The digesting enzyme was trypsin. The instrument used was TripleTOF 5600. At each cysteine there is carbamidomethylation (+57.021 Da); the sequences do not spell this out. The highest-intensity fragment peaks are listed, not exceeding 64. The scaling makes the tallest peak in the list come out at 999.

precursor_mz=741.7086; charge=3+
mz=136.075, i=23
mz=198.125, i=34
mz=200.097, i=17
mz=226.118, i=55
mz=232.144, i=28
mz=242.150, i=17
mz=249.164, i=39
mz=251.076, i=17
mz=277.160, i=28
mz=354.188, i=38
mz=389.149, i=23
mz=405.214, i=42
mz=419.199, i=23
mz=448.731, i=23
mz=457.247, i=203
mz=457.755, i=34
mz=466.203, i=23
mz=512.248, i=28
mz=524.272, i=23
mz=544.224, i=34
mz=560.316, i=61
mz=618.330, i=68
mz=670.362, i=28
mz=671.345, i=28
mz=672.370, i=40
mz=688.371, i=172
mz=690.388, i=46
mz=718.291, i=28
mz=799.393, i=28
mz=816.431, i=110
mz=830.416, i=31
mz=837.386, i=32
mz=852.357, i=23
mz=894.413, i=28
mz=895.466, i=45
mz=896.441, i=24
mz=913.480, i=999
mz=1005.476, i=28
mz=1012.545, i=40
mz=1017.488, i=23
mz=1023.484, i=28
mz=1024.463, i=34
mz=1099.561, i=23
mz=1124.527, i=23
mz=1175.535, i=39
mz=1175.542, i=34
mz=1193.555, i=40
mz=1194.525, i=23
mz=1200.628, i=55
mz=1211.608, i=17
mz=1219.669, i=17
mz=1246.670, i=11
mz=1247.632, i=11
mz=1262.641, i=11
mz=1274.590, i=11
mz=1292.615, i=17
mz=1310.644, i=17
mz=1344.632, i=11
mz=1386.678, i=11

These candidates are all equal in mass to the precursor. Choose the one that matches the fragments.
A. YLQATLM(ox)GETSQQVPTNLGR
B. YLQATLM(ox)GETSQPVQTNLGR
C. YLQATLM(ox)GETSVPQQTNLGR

YLQATLM(ox)GETSVPQQTNLGR, labeled C. Count the b and y ions that match: 10 for A, 11 for B and 15 for C.

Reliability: 99%
Annotated peaks: 136.075 imm. Y, 198.125 int PQ-CO, 226.118 int PQ, 232.144 y2, 242.150 int LQ, 249.164 a2, 277.160 b2, 405.214 b3, 419.199 int TLM(ox)G, 448.731 y8-NH3++, 457.247 y8++, 560.316 y5, 670.362 y6-H2O, 671.345 y6-NH3, 672.370 b6-H2O, 688.371 y6, 690.388 b6, 799.393 y7-NH3, 816.431 y7, 895.466 y8-H2O, 896.441 y8-NH3, 913.480 y8, 1005.476 b9-H2O, 1012.545 y9, 1023.484 b9, 1124.527 b10, 1193.555 b11-H2O, 1194.525 b11-NH3, 1200.628 y11, 1292.615 b12-H2O, 1310.644 b12, 1386.678 y13